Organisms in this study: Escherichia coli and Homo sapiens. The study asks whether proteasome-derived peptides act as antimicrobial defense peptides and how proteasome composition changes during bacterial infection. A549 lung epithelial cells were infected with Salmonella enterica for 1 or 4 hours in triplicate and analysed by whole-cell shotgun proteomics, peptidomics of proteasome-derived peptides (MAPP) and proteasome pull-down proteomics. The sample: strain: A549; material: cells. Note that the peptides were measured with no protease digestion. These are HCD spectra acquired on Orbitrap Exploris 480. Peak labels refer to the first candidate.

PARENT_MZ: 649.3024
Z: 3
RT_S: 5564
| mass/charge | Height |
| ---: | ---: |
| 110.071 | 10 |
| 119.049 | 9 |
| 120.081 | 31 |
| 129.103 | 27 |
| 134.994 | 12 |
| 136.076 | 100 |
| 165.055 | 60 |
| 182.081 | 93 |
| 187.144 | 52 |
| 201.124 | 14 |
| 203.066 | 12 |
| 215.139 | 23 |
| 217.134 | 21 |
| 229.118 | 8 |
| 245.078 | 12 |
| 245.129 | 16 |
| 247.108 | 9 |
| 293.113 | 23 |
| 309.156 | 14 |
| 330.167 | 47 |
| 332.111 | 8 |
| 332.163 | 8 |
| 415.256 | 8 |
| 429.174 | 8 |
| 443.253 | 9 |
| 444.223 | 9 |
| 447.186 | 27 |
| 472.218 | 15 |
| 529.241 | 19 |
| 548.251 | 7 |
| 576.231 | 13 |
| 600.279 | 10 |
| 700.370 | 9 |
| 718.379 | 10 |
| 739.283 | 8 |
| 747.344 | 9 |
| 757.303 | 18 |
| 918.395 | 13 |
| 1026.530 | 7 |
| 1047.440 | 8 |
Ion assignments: 182.081 is y1, 757.303 is y6, 215.139 is b2, 330.167 is b3, 443.253 is b4, 718.379 is b7, 1026.530 is b10, 293.113 is y2-18, 700.370 is b7-18, 187.144 is a2, 415.256 is a4, 201.124 is internal LD-28, 203.066 is internal SD, 217.134 is internal PF-28, 229.118 is internal LD, 245.078 is internal DE, 245.129 is internal PF, 309.156 is internal PPN, 332.111 is internal SDE, 332.163 is internal PFS, 447.186 is internal PFSD, 472.218 is internal PPNY, 576.231 is internal PFSDE, 120.081 is imm(F), 136.076 is imm(Y)
Potential peptides:
1. TLDIFAGPPNYPFSDEY - 0.90
Share of listed intensity explained: 73%
Measured neutral mass: 1944.885 Da
Stretches of unproven order: T1-L2, F5-G7, P8-N10, P12-E16